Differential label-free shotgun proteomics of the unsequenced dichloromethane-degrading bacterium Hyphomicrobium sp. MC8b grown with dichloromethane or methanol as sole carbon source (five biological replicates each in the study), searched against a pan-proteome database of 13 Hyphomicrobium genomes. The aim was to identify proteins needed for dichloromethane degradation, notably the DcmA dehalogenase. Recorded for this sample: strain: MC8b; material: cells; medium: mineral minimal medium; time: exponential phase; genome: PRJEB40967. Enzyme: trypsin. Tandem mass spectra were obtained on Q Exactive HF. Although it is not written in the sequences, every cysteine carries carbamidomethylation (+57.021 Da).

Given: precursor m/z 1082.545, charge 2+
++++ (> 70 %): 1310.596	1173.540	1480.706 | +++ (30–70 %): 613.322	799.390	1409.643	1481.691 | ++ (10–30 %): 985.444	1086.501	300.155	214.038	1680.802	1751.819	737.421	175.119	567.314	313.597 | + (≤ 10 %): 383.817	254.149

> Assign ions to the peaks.
y1	175.119
b3	300.155
b6-H2O	567.314
y5	613.322
b8-H2O	737.421
y7	799.390
y9	985.444
y10	1086.501
y11	1173.540
y12	1310.596
y13	1409.643
y14	1480.706
y16	1680.802
y17	1751.819

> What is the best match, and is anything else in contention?
ELGIATVAVHSTADADAMHVR
Est. probability: 0.99
Competing matches: none

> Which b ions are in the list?
b3.

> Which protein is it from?
Biotin carboxylase (SAMN04488557_2432, A0A1I7NJH5, Hyphomicrobium facile), residues 23 to 43 (other genes whose proteins hold it: 1).

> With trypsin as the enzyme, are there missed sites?
Zero missed sites.